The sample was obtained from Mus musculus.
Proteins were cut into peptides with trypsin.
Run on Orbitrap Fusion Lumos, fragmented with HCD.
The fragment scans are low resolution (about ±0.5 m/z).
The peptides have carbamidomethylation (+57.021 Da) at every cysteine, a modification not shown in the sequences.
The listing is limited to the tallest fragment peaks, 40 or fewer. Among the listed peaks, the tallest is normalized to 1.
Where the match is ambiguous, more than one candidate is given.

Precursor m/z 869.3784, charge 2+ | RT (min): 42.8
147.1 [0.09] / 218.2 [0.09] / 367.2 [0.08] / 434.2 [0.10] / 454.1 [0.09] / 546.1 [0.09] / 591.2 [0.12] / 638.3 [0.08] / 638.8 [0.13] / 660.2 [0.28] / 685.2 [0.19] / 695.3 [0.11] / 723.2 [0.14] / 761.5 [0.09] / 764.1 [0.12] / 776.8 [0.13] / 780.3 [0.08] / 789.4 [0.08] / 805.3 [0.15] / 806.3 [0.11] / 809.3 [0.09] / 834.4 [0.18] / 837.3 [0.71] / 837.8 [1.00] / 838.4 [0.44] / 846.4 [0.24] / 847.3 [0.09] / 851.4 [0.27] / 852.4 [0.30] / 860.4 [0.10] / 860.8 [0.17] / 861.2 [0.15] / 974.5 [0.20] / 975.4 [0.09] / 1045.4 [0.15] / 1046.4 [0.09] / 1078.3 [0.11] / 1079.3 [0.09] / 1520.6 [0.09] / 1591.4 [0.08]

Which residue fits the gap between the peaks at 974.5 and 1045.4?
The match is alanine (A): gap 70.9, residue mass 71.0.

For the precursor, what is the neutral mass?
1736.742 Da, calculated as (m/z − 1.00728) × 2.

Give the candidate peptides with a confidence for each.
GEM(+15.99)ETEAKGEPESEAK
ID confidence: firm

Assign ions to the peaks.
660.2: y6
846.4: y8
974.5: y9
1045.4: y10
776.8: y14(2+)
764.1: b7
1078.3: b10
860.4: p-H2O(2+)
434.2: y4
1079.3: b10 iso1
218.2: y2
1520.6: b14
847.3: y8 iso1
546.1: b5-H2O
1046.4: y10 iso1
975.4: y9 iso1
147.1: y1
638.3: y12(2+)
789.4: y7

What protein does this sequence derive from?
Germ cell nuclear acidic protein (Gcna, A0A1D9BZF0), residues 247 to 262.

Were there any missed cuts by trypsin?
missed=1; after K8.